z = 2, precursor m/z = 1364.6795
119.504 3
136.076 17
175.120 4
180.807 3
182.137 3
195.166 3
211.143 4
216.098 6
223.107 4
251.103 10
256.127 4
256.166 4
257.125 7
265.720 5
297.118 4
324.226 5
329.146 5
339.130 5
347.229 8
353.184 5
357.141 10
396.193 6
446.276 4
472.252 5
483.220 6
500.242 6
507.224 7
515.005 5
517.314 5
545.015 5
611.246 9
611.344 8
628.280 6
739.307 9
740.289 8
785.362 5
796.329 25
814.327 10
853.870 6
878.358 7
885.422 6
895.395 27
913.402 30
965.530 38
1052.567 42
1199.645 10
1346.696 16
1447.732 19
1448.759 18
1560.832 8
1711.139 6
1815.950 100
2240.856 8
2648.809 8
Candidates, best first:
1. SYYSQQGVPASITFFSPSGLTYSLK: 0.90
Molecular formula: C127H186N28O39
Calculated monoisotopic mass: 2727.3432 Da
Mass error: +0.5 ppm
Matched intensity: 72%
From protein: Uroporphyrinogen-III synthase (Mgu, P10746)
Protein positions: 182-206
Species: Homo sapiens
Observed mass: 2727.344 Da
Residues the ladder does not order: S1-Y2, Y3-G7, P9-S11, P17-L20, T21-Y22, S23-K25
Annotation:
ion	m/z
Y immonium	136.076
int. SQ	216.098
a2	223.107
b2	251.103
int. PAS	256.127
int. QQ	257.125
int. SPSG	329.146
y3	347.229
int. TFF	396.193
int. YSQQ	507.224
b5-H2O	611.246
y5	611.344
b6-H2O	739.307
b6-NH3	740.289
b7-H2O	796.329
b7	814.327
b8-H2O	895.395
b8	913.402
y9	965.530
y10	1052.567
y11	1199.645
y12	1346.696
y13	1447.732
y14	1560.832
y17	1815.950

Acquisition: Origin (species): Homo sapiens. Ions fragmented via HCD.